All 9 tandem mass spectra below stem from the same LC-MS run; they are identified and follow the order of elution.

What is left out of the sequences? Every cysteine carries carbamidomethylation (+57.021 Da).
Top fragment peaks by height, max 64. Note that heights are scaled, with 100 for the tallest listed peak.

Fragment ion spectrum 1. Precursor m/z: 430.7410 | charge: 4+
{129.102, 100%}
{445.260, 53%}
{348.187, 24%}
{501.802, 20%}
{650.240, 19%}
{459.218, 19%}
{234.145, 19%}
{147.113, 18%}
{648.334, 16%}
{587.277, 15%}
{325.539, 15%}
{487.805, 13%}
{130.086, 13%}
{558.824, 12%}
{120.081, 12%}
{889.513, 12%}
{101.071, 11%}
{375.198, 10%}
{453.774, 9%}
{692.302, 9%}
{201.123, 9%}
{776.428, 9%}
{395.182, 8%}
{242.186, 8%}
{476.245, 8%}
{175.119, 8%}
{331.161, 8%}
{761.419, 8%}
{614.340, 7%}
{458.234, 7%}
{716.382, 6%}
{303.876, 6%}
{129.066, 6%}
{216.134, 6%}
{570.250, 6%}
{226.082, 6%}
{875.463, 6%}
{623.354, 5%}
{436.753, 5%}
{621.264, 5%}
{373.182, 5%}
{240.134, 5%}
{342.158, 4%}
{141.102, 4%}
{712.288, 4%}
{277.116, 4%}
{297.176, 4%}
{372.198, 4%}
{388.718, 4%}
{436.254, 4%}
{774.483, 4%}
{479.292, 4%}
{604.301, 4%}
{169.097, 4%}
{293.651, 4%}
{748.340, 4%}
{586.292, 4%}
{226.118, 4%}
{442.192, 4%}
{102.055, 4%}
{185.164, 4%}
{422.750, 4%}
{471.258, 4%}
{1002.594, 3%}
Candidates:
  M[+15.9949]AEEKLILKMEQIK: 90%
Modifications: oxidation on M1; Backbone bonds with an ion: 5 of 13
Peak labels: 101.071 immonium Q | 102.055 immonium E | 129.102 y1-H2O | 130.086 y1-NH3 | 147.113 y1 | 242.186 y2-H2O | 297.176 y7^3+ | 388.718 y6^2+ | 436.254 y7-H2O^2+ | 445.260 y7^2+ | 501.802 y8^2+ | 648.334 y5 | 776.428 y6 | 889.513 y7 | 1002.594 y8

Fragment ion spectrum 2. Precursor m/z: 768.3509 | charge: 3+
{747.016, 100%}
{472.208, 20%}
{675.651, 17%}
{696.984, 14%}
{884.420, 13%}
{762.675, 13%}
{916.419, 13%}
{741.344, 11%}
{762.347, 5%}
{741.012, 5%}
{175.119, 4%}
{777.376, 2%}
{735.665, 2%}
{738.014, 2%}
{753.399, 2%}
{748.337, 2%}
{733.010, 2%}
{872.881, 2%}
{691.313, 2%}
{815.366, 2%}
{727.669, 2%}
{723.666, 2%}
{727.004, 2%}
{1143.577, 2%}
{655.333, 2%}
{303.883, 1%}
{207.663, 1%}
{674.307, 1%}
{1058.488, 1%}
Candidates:
  VDSTRDQAANLM[+15.9949]ANRGDHCR: 90%
Modifications: oxidation on M12; Backbone bonds with an ion: 6 of 19
Peak labels: 175.119 y1 | 472.208 y3 | 674.307 b6 | 696.984 y18^3+ | 747.016 precursor-CH4SO^3+ | 762.347 precursor-H2O^3+ | 762.675 precursor-NH3^3+ | 815.366 y14^2+ | 872.881 y15^2+ | 916.419 b17^2+ | 1058.488 b10

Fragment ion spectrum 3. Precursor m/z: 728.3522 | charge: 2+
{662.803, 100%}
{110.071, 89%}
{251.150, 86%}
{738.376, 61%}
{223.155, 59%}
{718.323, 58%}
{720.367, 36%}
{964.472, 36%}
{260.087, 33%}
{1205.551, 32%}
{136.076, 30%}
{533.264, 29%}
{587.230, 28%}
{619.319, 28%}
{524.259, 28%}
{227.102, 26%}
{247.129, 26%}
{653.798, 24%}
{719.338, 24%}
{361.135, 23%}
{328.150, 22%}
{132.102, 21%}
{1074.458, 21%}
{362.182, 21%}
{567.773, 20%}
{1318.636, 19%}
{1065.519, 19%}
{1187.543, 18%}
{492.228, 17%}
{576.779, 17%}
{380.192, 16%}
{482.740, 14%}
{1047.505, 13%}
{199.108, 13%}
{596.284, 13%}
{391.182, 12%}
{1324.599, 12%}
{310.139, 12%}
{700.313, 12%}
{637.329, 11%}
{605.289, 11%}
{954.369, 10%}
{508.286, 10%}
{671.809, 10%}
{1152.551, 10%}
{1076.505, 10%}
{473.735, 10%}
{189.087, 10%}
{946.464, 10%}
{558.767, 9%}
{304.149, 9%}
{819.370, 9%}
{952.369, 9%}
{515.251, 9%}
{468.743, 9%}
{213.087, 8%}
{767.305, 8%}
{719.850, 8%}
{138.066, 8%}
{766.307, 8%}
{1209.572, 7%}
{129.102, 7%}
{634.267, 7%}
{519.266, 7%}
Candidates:
  HLEKETPETSGDL: 99%
Modifications: none; Backbone bonds with an ion: 11 of 12
Peak labels: 110.071 immonium H | 132.102 y1 | 189.087 int. TS | 199.108 int. TP | 223.155 a2 | 227.102 int. PE | 247.129 y2 | 251.150 b2 | 260.087 int. SGD | 304.149 y3 | 310.139 int. ETP-H2O | 328.150 int. ETP | 361.135 int. TSGD | 362.182 b3-H2O | 380.192 b3 | 391.182 y4 | 473.735 b8-H2O^2+ | 482.740 b8^2+ | 492.228 y5 | 508.286 b4 | 524.259 b9-H2O^2+ | 533.264 b9^2+ | 567.773 b10-H2O^2+ | 576.779 b10^2+ | 587.230 int. PETSGD | 596.284 b11-H2O^2+ | 605.289 b11^2+ | 619.319 b5-H2O | 637.329 b5 | 653.798 b12-H2O^2+ | 662.803 b12^2+ | 700.313 y7-H2O | 718.323 y7 | 719.338 precursor-H2O^2+ | 720.367 b6-H2O | 738.376 b6 | 819.370 y8 | 946.464 b8-H2O | 964.472 b8 | 1047.505 b9-H2O | 1065.519 b9 | 1076.505 y10 | 1152.551 b10 | 1187.543 y11-H2O | 1205.551 y11 | 1209.572 b11 | 1318.636 y12 | 1324.599 b12

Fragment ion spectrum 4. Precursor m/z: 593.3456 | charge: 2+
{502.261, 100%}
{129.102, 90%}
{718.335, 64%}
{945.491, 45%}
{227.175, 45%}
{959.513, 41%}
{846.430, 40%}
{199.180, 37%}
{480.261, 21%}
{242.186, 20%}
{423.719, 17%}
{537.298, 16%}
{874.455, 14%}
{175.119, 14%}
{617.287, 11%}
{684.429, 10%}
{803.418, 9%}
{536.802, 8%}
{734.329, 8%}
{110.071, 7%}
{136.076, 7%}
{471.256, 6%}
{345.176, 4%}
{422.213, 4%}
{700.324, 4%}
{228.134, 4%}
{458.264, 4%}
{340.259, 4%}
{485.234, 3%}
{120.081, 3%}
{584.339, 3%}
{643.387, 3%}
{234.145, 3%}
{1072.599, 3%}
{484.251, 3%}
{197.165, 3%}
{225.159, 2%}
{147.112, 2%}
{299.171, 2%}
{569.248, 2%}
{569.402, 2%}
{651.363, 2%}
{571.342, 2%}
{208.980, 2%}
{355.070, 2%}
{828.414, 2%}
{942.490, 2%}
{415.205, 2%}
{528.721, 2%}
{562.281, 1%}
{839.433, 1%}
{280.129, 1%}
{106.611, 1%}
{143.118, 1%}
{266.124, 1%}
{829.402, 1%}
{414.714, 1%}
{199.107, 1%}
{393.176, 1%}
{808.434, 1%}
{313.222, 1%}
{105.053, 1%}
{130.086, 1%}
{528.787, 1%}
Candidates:
  LLLKTDPTER: 99%
Modifications: none; Backbone bonds with an ion: 7 of 9
Peak labels: 175.119 y1 | 199.107 int. PT | 199.180 a2 | 227.175 b2 | 242.186 int. LK | 340.259 b3 | 345.176 int. KTD | 414.714 y7-H2O^2+ | 415.205 y7-NH3^2+ | 423.719 y7^2+ | 471.256 y8-H2O^2+ | 480.261 y8^2+ | 484.251 y4-H2O | 485.234 y4-NH3 | 502.261 y4 | 536.802 y9^2+ | 569.402 b5 | 584.339 precursor-H2O^2+ | 617.287 y5 | 684.429 b6 | 700.324 y6-H2O | 718.335 y6 | 828.414 y7-H2O | 829.402 y7-NH3 | 846.430 y7 | 942.490 y8-NH3 | 959.513 y8 | 1072.599 y9

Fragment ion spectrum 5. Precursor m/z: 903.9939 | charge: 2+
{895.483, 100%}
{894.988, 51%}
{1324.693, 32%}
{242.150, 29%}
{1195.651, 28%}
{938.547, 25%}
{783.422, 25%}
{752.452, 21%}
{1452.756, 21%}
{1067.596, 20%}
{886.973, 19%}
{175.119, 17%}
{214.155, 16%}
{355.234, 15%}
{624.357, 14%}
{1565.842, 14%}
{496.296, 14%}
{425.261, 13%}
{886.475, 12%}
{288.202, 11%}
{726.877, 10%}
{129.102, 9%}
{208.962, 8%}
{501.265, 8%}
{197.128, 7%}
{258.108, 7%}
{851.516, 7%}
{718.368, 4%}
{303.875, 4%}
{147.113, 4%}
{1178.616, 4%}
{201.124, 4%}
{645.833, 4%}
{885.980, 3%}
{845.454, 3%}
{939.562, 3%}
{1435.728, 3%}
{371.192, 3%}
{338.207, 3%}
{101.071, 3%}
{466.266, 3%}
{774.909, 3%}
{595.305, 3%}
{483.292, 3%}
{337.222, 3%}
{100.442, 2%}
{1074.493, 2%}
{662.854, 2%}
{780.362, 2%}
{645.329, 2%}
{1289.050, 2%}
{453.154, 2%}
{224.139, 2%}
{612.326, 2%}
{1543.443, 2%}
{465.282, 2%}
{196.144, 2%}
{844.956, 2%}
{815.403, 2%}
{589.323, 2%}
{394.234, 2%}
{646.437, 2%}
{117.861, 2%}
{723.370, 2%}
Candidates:
  QLLQEQESVKQAHLR: 99%
Modifications: none; Backbone bonds with an ion: 13 of 14
Peak labels: 101.071 a1 | 175.119 y1 | 214.155 a2 | 224.139 b2-H2O | 242.150 b2 | 258.108 int. QE | 288.202 y2 | 337.222 b3-H2O | 338.207 b3-NH3 | 355.234 b3 | 371.192 int. LQE | 425.261 y3 | 465.282 b4-H2O | 466.266 b4-NH3 | 483.292 b4 | 496.296 y4 | 589.323 y10-H2O^2+ | 595.305 b5-NH3 | 624.357 y5 | 662.854 y11^2+ | 718.368 y12-NH3^2+ | 723.370 b6-NH3 | 726.877 y12^2+ | 752.452 y6 | 774.909 y13-NH3^2+ | 783.422 y13^2+ | 851.516 y7 | 894.988 precursor-H2O^2+ | 895.483 precursor-NH3^2+ | 938.547 y8 | 1067.596 y9 | 1178.616 y10-NH3 | 1195.651 y10 | 1324.693 y11 | 1435.728 y12-NH3 | 1452.756 y12 | 1565.842 y13

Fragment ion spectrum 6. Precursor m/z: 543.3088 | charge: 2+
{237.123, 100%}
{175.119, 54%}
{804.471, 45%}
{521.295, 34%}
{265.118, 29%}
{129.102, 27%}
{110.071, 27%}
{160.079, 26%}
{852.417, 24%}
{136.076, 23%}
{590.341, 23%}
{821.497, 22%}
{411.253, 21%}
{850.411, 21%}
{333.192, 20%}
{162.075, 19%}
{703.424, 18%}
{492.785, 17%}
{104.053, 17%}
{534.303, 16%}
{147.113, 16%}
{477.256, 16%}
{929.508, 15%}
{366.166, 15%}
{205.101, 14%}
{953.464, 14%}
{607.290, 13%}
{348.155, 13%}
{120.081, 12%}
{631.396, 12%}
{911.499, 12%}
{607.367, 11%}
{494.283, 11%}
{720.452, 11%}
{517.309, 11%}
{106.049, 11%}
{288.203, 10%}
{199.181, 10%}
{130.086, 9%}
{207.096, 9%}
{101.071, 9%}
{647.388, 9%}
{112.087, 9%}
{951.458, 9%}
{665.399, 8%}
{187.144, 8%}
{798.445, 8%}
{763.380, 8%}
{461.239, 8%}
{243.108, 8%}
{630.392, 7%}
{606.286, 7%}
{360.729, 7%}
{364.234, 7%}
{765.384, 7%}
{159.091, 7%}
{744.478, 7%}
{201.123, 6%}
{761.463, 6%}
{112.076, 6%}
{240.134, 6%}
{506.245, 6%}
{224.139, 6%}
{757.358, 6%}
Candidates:
  TYTLIYRR: 99%
Modifications: none; Backbone bonds with an ion: 6 of 7
Peak labels: 112.087 immonium R-NH3 | 136.076 immonium Y | 175.119 y1 | 237.123 a2 | 265.118 b2 | 348.155 b3-H2O | 360.729 y5^2+ | 366.166 b3 | 411.253 y6^2+ | 461.239 b4-H2O | 477.256 y3-NH3 | 492.785 y7^2+ | 494.283 y3 | 534.303 precursor-H2O^2+ | 590.341 y4-NH3 | 607.367 y4 | 703.424 y5-NH3 | 720.452 y5 | 804.471 y6-NH3 | 821.497 y6 | 911.499 b7

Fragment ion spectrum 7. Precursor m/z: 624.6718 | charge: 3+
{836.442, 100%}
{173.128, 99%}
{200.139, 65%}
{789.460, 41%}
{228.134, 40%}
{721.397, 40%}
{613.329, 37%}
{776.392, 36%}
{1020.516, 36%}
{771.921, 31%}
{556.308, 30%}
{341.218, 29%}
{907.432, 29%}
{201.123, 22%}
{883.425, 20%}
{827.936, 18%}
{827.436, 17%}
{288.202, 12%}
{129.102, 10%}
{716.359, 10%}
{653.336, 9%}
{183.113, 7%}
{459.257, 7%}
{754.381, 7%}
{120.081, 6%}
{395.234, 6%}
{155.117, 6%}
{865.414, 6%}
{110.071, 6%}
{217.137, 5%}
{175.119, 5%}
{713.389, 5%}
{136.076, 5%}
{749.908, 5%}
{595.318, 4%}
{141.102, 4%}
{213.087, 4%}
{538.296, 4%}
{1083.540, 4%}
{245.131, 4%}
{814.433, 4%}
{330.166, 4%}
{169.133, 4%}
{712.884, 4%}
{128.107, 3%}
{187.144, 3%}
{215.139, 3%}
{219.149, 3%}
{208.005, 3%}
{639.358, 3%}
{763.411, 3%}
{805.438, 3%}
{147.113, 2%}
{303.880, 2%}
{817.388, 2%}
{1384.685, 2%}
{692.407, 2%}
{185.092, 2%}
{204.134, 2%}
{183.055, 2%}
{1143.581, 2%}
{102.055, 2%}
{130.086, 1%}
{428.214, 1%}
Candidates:
  SIETPNVRADPFKELR: 90%
Modifications: none; Backbone bonds with an ion: 7 of 15
Peak labels: 102.055 immonium E | 120.081 immonium F | 173.128 a2 | 175.119 y1 | 183.113 b2-H2O | 185.092 int. DP-CO | 201.123 b2 | 213.087 int. DP | 288.202 y2 | 330.166 b3 | 395.234 y6^2+ | 653.336 int. PNVRAD | 692.407 y5 | 712.884 y12-NH3^2+ | 713.389 y12-NH3^2+ M+1 | 721.397 y12^2+ | 763.411 y13-NH3^2+ | 771.921 y13^2+ | 789.460 y6 | 827.436 y14-H2O^2+ | 827.936 y14-NH3^2+ | 836.442 y14^2+ | 1083.540 b10

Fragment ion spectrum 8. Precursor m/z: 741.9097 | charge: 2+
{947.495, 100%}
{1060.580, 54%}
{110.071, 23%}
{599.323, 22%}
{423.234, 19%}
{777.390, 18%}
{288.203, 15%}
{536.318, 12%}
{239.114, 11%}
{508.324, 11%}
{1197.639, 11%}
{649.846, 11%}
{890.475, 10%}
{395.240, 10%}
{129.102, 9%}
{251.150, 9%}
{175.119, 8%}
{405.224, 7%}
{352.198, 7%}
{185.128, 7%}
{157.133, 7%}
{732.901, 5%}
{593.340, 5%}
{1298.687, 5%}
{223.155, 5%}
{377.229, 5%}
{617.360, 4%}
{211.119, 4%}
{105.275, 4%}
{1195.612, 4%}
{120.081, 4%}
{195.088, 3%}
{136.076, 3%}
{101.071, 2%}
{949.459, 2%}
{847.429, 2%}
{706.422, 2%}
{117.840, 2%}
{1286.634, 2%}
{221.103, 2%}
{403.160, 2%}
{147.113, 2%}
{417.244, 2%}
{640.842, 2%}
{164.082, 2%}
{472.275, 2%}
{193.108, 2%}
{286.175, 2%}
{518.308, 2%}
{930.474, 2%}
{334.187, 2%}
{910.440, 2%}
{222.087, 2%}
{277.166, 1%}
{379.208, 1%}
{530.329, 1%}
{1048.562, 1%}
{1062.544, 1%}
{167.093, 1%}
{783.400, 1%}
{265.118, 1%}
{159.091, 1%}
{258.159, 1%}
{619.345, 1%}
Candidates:
  ALTHLGICSLEIR: 99%
Modifications: only the fixed ones; Backbone bonds with an ion: 11 of 12
Peak labels: 110.071 immonium H | 157.133 a2 | 175.119 y1 | 185.128 b2 | 211.119 int. TH-CO | 221.103 int. TH-H2O | 223.155 int. HL-CO | 239.114 int. TH | 251.150 int. HL | 286.175 b3 | 288.203 y2 | 334.187 int. LTH-H2O | 352.198 int. LTH | 395.240 a4 | 405.224 b4-H2O | 417.244 y3 | 423.234 b4 | 508.324 a5 | 518.308 b5-H2O | 530.329 y4 | 536.318 b5 | 593.340 b6 | 599.323 y10^2+ | 617.360 y5 | 640.842 y11-H2O^2+ | 649.846 y11^2+ | 706.422 b7 | 732.901 precursor-H2O^2+ | 777.390 y6 | 890.475 y7 | 930.474 y8-NH3 | 947.495 y8 | 1048.562 b10-H2O | 1060.580 y9 | 1195.612 b11 | 1197.639 y10 | 1298.687 y11

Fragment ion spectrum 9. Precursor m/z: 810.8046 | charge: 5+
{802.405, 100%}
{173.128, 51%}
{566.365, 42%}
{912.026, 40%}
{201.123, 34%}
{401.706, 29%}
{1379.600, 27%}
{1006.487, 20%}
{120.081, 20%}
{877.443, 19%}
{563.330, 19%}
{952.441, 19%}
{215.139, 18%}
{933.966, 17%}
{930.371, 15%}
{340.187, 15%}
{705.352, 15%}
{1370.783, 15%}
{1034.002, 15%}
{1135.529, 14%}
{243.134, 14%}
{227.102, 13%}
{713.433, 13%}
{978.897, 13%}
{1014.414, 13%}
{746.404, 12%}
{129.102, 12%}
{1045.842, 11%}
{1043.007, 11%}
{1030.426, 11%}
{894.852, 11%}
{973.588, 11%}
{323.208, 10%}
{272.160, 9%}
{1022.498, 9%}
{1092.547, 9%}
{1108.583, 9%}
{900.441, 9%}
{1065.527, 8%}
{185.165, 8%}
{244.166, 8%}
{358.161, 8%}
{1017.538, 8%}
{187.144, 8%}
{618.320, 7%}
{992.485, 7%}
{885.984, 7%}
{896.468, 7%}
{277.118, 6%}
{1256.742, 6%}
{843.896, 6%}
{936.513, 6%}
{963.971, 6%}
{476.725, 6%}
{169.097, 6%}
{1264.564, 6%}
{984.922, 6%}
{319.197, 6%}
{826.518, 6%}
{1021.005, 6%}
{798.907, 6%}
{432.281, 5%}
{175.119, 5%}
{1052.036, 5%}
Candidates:
  FEYKYSFKGPHLVQSDGTVPFWAHAGNAIPSSDQIR: 90%
Modifications: none; Backbone bonds with an ion: 11 of 35
Peak labels: 120.081 immonium F | 175.119 y1 | 277.118 b2 | 401.706 y7^2+ | 618.320 y5 | 705.352 y6 | 798.907 b13^2+ | 802.405 y7 | 933.966 y17^2+ | 963.971 b16^2+ | 992.485 b17^2+ | 1034.002 b18-H2O^2+ | 1043.007 b18^2+ | 1045.842 b28^3+ | 1092.547 b19^2+
Likely also present: LEDEEEMNAELTAK/2 at m/z 811.37, with 243.134 b2 | 319.197 y3 | 358.161 b3 | 432.281 y4 | 746.404 y7 | 877.443 y8 | 1006.487 y9 | 1135.529 y10 | 1264.564 y11 | 1379.600 y12

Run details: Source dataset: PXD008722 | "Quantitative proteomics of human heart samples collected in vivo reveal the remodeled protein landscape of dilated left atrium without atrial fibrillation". Species: Homo sapiens. Experimental condition: material: right atrium biopsy; clinical group: mitral valve regurgitation; fraction: 5. For digestion, trypsin was used. Instrument = Q Exactive; fragmentation = HCD.